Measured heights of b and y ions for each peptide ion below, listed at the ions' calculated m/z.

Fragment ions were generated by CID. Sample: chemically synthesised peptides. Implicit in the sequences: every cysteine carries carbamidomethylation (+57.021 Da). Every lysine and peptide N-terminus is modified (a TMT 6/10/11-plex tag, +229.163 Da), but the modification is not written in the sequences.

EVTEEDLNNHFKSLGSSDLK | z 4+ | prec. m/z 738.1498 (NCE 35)
359.2128 (5) <b1>
376.2757 (14) <y1>
458.2812 (6) <b2>
474.7818 (1) <y7++>
489.3598 (38) <y2>
518.2978 (3) <y8++>
559.3289 (19) <b3>
597.6770 (12) <y12+++>
604.3867 (12) <y3>
635.6913 (8) <y13+++>
639.0036 (30) <b12+++>
668.0142 (47) <b13+++>
673.3860 (76) <y14+++>
688.3715 (18) <b4>
691.4188 (25) <y4>
696.9268 (46) <y9++>
705.8386 (54) <b10++>
711.7283 (21) <y15+++>
724.7161 (19) <b15+++>
753.7267 (7) <b16+++>
754.7426 (4) <y16+++>
770.4610 (69) <y10++>
778.4508 (13) <y5>
779.3727 (15) <b11++>
782.7374 (7) <b17+++>
817.4141 (16) <b5>
821.0798 (57) <b18+++>
831.4393 (3) <y18+++>
835.4723 (56) <y6>
838.9904 (27) <y11++>
858.7745 (14) <b19+++>
864.4621 (6) <y19+++>
896.0119 (17) <y12++>
932.4410 (100) <b6>
948.5563 (8) <y7>
953.0333 (13) <y13++>
958.0017 (1) <b12++>
1001.5178 (2) <b13++>
1009.5754 (3) <y14++>
1035.5884 (13) <y8>
1045.5251 (10) <b7>
1086.5706 (2) <b15++>
1131.6101 (1) <y16++>
1159.5680 (8) <b8>
1246.6553 (2) <y18++>
1273.6110 (9) <b9>

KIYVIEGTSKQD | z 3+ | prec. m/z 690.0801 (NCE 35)
294.2177 (5) <b1++>
350.7597 (12) <b2++>
432.7349 (44) <y6++>
481.8256 (56) <b4++>
538.3676 (45) <b5++>
587.4281 (8) <b1>
603.3324 (100) <y9++>
619.3613 (9) <y3>
631.3997 (18) <b7++>
681.9235 (5) <b8++>
700.5121 (2) <b2>
706.3933 (14) <y4>
725.4395 (6) <b9++>
807.4410 (10) <y5>
863.5755 (7) <b3>
864.4624 (36) <y6>
904.0685 (9) <b10++>
962.6439 (9) <b4>
993.5050 (18) <y7>
1075.7280 (5) <b5>
1106.5891 (12) <y8>
1204.7705 (3) <b6>
1205.6575 (6) <y9>
1368.7208 (2) <y10>

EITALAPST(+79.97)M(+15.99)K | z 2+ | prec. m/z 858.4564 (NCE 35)
359.2128 (9) <b1>
376.2757 (12) <y1>
444.7086 (3) <y5++>
472.2969 (8) <b2>
523.3112 (22) <y2>
572.2878 (1) <y8++>
573.3445 (9) <b3>
644.3817 (20) <b4>
704.3251 (2) <y3>
757.4657 (52) <b5>
791.3572 (19) <y4>
828.5028 (100) <b6>
888.4099 (33) <y5>
925.5556 (1) <b7>
959.4470 (19) <y6>
1012.5876 (2) <b8>
1072.5311 (9) <y7>
1143.5682 (5) <y8>
1244.6160 (6) <y9>
1340.6371 (2) <b10>
1357.7000 (3) <y10>

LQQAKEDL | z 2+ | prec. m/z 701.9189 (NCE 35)
343.2543 (5) <b1>
471.3128 (4) <b2>
514.3369 (6) <b5++>
578.8582 (13) <b6++>
599.3714 (4) <b3>
636.3716 (100) <b7++>
670.4086 (3) <b4>
733.4293 (3) <y4>
804.4664 (4) <y5>
932.5250 (3) <y6>
1060.5836 (5) <y7>

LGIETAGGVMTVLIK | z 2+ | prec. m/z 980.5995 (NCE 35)
343.2543 (18) <b1>
376.2757 (100) <y1>
400.2757 (30) <b2>
489.3598 (43) <y2>
513.3598 (37) <b3>
516.8381 (2) <y7++>
545.3488 (2) <y8++>
573.8596 (1) <y9++>
602.4438 (61) <y3>
609.3781 (1) <y10++>
642.4024 (60) <b4>
659.9019 (4) <y11++>
701.5123 (22) <y4>
724.4232 (3) <y12++>
743.4501 (45) <b5>
802.5599 (26) <y5>
809.4760 (4) <y14++>
814.4872 (46) <b6>
871.5087 (28) <b7>
928.5301 (46) <b8>
933.6005 (45) <y6>
1027.5985 (45) <b9>
1032.6688 (11) <y7>
1089.6903 (15) <y8>
1146.7118 (40) <y9>
1158.6390 (22) <b10>
1217.7489 (20) <y10>
1259.6866 (15) <b11>
1318.7966 (25) <y11>
1358.7551 (11) <b12>
1447.8391 (14) <y12>
1471.8391 (17) <b13>
1560.9232 (2) <y13>
1584.9232 (10) <b14>
1617.9447 (8) <y14>